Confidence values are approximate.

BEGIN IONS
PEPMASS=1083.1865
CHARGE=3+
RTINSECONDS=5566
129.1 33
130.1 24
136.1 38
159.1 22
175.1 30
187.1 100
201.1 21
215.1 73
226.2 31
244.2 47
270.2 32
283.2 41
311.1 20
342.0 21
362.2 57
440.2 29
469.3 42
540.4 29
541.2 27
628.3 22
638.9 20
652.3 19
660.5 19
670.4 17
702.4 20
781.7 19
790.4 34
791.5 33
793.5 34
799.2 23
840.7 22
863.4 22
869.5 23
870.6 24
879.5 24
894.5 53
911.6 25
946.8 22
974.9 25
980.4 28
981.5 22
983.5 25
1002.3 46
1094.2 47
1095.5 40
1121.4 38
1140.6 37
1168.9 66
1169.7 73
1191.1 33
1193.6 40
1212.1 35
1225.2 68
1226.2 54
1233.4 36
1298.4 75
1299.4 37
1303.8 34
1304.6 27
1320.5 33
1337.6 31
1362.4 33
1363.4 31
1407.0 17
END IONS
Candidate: TIFYEEQGDYYNQYIQACLDHLAPKPK, probability 0.99
Share of listed intensity explained: 32%
Backbone bonds with an ion: 12 of 26
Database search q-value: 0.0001
Protein's organism: Mus musculus
Observed mass: 3246.538 Da
Residues whose order the peaks leave open: T1-I2, D9-N12, Y14-D20, H21-L22, P24-K25, P26-K27
Annotated peaks: 129.1 = y1-H2O, 136.1 = imm Y, 187.1 = a2, 215.1 = b2, 244.2 = y2, 362.2 = b3, 469.3 = y4, 540.4 = y5, 790.4 = y7, 799.2 = y14++, 863.4 = y15++, 1002.3 = b25+++, 1140.6 = y19++, 1168.9 = y20++, 1233.4 = y21++, 1362.4 = y23++

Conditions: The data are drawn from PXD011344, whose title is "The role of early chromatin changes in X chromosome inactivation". Derived from Mus musculus. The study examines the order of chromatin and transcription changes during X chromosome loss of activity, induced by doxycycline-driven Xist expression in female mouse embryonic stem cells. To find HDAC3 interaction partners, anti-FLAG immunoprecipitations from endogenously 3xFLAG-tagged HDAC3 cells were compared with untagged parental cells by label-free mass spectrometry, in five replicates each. Sample details: strain: TX1072 female embryonic stem cell line or derived clone; material: embryonic stem cell nuclear extract; extract: anti-FLAG immunoprecipitation, on-bead digest. The proteins were cleaved with trypsin. MS2 spectra: HCD, acquired on Orbitrap Fusion. The fragment scans are low resolution (about ±0.5 m/z).